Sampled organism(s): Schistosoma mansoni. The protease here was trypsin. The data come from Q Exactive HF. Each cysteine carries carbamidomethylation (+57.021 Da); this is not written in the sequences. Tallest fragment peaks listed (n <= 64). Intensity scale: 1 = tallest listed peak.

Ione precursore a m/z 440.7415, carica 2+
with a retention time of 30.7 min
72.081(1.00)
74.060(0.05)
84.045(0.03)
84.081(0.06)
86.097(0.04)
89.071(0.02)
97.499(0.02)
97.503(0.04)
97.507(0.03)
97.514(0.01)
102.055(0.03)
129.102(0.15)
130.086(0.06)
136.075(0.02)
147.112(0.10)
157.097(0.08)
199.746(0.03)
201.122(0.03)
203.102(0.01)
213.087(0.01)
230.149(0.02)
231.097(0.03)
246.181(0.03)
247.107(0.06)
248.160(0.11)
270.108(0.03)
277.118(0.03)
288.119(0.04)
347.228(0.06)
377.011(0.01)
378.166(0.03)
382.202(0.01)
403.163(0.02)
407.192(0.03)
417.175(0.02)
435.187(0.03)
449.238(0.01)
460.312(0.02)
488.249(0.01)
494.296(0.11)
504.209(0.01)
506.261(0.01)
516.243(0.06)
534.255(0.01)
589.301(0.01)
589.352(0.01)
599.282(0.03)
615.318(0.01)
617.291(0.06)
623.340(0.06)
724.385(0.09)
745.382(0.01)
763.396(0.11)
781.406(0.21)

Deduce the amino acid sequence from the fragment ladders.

With m/z 440.7415 and charge 2+, the precursor has a neutral mass of 879.468 Da.

The y ions, taken from the C-terminus, build up from water plus a proton (19.018):
y1 147.112: +128.094 = K
y2 248.160: +101.048 = T
y3 347.228: +99.068 = V
y4 494.296: +147.068 = F
y5 623.340: +129.044 = E
y6 724.385: +101.045 = T
y7 781.406: +57.021 = G
Gap from the last y ion to MH+: 99.07 = V

b series, reading in from the N-terminus, initial value a proton (1.007):
b 157.097: +156.090 = possibly R, or G + V (order not shown)
b 534.255: +377.158 = an unassigned stretch
Last b ion to whole peptide (MH+, less water): 328.21 = an unassigned stretch

It matches VGTEFVTK, which is 879.470 Da by calculation.

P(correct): 0.99
Ions assigned: 147.112 -> y1; 248.160 -> y2; 347.228 -> y3; 494.296 -> y4; 623.340 -> y5; 724.385 -> y6; 781.406 -> y7; 157.097 -> b2; 534.255 -> b5; 130.086 -> y1-NH3; 763.396 -> y7-H2O; 382.202 -> y7-H2O²⁺; 516.243 -> b5-H2O; 615.318 -> b6-H2O; 129.102 -> a2; 230.149 -> a3; 506.261 -> a5; 201.122 -> VT internal; 203.102 -> TE-CO internal; 213.087 -> TE-H2O internal; 231.097 -> TE internal; 270.108 -> GTE-H2O internal; 277.118 -> EF internal; 288.119 -> GTE internal; 378.166 -> TEF internal; 435.187 -> GTEF internal; 72.081 -> imm V; 74.060 -> imm T; 84.045 -> imm E-H2O; 84.081 -> imm K-NH3; 102.055 -> imm E